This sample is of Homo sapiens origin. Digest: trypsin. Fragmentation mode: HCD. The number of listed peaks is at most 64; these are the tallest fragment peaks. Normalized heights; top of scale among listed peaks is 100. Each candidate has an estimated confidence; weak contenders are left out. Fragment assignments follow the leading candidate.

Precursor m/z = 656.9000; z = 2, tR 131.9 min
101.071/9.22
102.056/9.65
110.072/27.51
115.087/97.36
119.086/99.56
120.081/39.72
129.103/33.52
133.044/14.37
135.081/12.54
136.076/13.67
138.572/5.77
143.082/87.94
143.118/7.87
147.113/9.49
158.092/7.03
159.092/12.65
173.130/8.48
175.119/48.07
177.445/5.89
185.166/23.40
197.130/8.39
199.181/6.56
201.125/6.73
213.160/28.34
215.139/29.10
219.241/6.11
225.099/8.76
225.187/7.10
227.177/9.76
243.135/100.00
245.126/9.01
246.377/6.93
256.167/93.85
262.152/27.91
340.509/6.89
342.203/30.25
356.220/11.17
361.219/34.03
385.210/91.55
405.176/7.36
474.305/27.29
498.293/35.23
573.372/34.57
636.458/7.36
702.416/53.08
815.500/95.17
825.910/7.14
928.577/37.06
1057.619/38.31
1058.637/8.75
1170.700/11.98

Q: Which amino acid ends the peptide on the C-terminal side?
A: R, that is, arginine.

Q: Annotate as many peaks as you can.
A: imm E 102.056 | a1 115.087 | b1 143.082 | y1-NH3 158.092 | y1 175.119 | int VL-CO 185.166 | int IL-CO 199.181 | int VL 213.160 | int LE-CO 215.139 | int IL 227.177 | int LE 243.135 | y2-NH3 245.126 | b2 256.167 | y2 262.152 | int LEV 342.203 | int LEI 356.220 | y3 361.219 | b3 385.210 | y4 474.305 | b4 498.293 | y5 573.372 | y6 702.416 | y7 815.500 | y8 928.577 | y9 1057.619

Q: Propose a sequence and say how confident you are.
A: (+43.01)-VLEILEVLVSR
Chance of being right: 0.90
Alternative assignments: nothing close

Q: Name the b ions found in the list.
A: b1, b2, b3 and b4.